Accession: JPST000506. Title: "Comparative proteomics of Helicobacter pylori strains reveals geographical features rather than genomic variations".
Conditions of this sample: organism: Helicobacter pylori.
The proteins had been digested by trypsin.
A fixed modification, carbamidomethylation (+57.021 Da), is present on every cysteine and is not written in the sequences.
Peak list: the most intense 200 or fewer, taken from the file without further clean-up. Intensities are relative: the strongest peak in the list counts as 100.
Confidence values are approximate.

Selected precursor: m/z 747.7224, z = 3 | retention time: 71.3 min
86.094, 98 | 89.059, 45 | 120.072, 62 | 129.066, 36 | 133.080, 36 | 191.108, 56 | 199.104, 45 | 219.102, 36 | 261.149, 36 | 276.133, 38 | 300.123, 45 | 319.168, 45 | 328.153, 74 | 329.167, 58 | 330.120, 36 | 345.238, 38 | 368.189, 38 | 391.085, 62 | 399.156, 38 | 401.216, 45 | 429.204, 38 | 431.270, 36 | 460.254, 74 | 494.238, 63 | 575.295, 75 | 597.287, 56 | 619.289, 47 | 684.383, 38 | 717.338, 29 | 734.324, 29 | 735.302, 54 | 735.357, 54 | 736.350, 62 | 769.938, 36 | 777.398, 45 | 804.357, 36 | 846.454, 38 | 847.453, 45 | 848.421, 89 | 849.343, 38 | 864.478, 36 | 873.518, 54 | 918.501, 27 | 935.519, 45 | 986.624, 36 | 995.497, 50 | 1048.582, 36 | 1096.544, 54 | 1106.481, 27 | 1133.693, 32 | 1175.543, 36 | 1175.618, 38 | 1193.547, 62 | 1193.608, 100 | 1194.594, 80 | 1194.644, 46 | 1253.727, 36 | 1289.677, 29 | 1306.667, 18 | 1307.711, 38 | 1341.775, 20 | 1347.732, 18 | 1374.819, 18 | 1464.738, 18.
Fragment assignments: y5 at 575.295, y7 at 848.421, y8 at 995.497, y9 at 1096.544, y10 at 1193.608, y10^2 at 597.287, y11 at 1306.667, y13 at 1464.738, b4 at 494.238, b8 at 864.478, b10 at 1048.582, b3-18 at 329.167, b8-18 at 846.454, PTFIC internal at 619.289, imm. L/I at 86.094
ID: AFQFLGLSALPTFICN(+0.98)DVVK
Conf.: medium, 65%
Alternative assignments: other (very low, 35%)
Measured neutral mass: 2240.145 Da